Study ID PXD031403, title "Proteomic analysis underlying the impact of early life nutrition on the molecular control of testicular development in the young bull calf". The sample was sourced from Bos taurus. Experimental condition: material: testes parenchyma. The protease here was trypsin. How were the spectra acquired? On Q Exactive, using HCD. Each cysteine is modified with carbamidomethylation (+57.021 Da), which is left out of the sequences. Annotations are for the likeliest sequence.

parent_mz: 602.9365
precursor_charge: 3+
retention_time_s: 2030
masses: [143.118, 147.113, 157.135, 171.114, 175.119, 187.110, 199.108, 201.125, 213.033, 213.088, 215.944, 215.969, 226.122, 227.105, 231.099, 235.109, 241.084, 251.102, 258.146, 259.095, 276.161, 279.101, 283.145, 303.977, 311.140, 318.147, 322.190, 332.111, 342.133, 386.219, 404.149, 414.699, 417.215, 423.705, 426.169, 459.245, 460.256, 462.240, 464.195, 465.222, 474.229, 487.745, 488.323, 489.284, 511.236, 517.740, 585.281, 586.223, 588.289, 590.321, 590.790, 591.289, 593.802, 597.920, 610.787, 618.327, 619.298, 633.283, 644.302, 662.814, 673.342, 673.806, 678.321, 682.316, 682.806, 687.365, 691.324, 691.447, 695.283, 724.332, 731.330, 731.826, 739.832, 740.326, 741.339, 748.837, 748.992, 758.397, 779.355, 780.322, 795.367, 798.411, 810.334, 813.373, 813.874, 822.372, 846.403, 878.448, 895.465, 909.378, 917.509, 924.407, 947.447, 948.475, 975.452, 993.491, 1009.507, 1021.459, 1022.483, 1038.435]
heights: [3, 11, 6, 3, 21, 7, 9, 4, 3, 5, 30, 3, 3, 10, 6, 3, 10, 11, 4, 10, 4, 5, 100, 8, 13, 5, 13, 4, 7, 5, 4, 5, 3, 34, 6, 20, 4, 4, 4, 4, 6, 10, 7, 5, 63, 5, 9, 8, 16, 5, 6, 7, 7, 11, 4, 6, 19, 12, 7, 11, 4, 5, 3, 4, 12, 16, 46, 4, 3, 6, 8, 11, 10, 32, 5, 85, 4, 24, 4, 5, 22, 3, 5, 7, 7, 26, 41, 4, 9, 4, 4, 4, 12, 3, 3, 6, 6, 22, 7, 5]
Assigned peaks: [(175.119, "y1 +R"), (322.190, "y2 +F"), (459.245, "y3 +H"), (588.289, "y4 +E"), (687.365, "y5 +V"), (758.397, "y6 +A"), (895.465, "y7 +H"), (1009.507, "y8 +N"), (590.790, "y10++ +GN"), (619.298, "y11++ +G"), (662.814, "y12++ +S"), (691.324, "y13++ +G"), (748.837, "y14++ +D"), (822.372, "y15++ +F"), (311.140, "b2 +YF"), (426.169, "b3 +D"), (610.787, "y11-NH3++"), (682.316, "y13-H2O++"), (682.806, "y13-NH3++"), (739.832, "y14-H2O++"), (740.326, "y14-NH3++"), (813.373, "y15-H2O++"), (283.145, "a2"), (143.118, "int AV-CO"), (171.114, "int AV"), (591.289, "y10++ M+1"), (813.874, "y15-H2O++ M+1")]
Plausible peptides:
- YFDGSGGNNHAVEHFR	0.99
Modified residues: none; Calculated mass: 1805.7870 Da; Error: +0.4 ppm; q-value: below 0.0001; Protein: Ubiquitin carboxyl-terminal hydrolase (USP5, F1N3P2); Location: 223-238; Organism: Bos taurus; Measured neutral mass: 1805.788 Da